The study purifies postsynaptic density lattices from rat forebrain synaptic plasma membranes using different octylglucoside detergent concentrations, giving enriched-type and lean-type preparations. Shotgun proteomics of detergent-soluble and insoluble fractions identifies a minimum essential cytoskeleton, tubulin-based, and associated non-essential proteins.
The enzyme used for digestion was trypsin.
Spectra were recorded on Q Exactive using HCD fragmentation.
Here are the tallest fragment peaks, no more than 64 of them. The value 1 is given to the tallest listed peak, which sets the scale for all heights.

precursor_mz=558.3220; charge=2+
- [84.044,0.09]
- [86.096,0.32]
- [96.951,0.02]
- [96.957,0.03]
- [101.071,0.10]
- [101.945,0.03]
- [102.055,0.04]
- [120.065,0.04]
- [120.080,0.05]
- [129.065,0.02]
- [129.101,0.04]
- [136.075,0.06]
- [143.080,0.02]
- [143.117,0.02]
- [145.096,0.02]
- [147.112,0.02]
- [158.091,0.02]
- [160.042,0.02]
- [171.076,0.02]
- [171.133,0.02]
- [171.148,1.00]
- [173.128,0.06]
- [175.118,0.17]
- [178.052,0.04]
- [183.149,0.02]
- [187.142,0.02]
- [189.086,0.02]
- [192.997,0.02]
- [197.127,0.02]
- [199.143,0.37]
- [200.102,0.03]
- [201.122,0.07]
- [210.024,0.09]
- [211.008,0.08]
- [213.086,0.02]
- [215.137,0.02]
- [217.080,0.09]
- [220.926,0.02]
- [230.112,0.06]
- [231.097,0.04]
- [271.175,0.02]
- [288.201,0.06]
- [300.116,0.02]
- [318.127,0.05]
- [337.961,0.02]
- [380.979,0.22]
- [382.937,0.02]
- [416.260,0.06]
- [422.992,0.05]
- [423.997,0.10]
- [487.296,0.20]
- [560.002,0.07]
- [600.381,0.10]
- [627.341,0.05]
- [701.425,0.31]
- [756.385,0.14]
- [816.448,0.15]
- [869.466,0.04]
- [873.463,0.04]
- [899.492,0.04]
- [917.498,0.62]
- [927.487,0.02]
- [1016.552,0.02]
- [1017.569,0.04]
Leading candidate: VVTDTLAQIR
How sure: 99%
Modified residues: none
Monoisotopic mass: 1114.6346 Da
Matched intensity: 70%
Bond coverage: 8 of 9
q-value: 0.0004
Precursor neutral mass: 1114.629 Da
Order not fixed by the main ion series: none
Peak identities:
- [84.044,0.09] "immonium Q-NH3"
- [86.096,0.32] "immonium L/I"
- [96.951,0.02] "unassigned"
- [96.957,0.03] "unassigned"
- [101.071,0.10] "immonium Q"
- [101.945,0.03] "unassigned"
- [102.055,0.04] "unassigned"
- [120.065,0.04] "unassigned"
- [120.080,0.05] "unassigned"
- [129.065,0.02] "unassigned"
- [129.101,0.04] "unassigned"
- [136.075,0.06] "unassigned"
- [143.080,0.02] "unassigned"
- [143.117,0.02] "unassigned"
- [145.096,0.02] "unassigned"
- [147.112,0.02] "unassigned"
- [158.091,0.02] "y1-NH3"
- [160.042,0.02] "unassigned"
- [171.076,0.02] "unassigned"
- [171.133,0.02] "unassigned"
- [171.148,1.00] "a2"
- [173.128,0.06] "VT-CO internal"
- [175.118,0.17] "y1"
- [178.052,0.04] "unassigned"
- [183.149,0.02] "unassigned"
- [187.142,0.02] "TL-CO internal"
- [189.086,0.02] "TD-CO internal"
- [192.997,0.02] "unassigned"
- [197.127,0.02] "TL-H2O internal"
- [199.143,0.37] "b2"
- [200.102,0.03] "AQ internal"
- [201.122,0.07] "VT internal"
- [210.024,0.09] "unassigned"
- [211.008,0.08] "unassigned"
- [213.086,0.02] "unassigned"
- [215.137,0.02] "TL internal"
- [217.080,0.09] "TD internal"
- [220.926,0.02] "unassigned"
- [230.112,0.06] "unassigned"
- [231.097,0.04] "unassigned"
- [271.175,0.02] "y2-NH3"
- [288.201,0.06] "y2"
- [300.116,0.02] "TDT-H2O internal"
- [318.127,0.05] "TDT internal"
- [337.961,0.02] "unassigned"
- [380.979,0.22] "unassigned"
- [382.937,0.02] "unassigned"
- [416.260,0.06] "y3"
- [422.992,0.05] "unassigned"
- [423.997,0.10] "unassigned"
- [487.296,0.20] "y4"
- [560.002,0.07] "unassigned"
- [600.381,0.10] "y5"
- [627.341,0.05] "unassigned"
- [701.425,0.31] "y6"
- [756.385,0.14] "unassigned"
- [816.448,0.15] "y7"
- [869.466,0.04] "unassigned"
- [873.463,0.04] "unassigned"
- [899.492,0.04] "y8-H2O"
- [917.498,0.62] "y8"
- [927.487,0.02] "unassigned"
- [1016.552,0.02] "unassigned"
- [1017.569,0.04] "unassigned"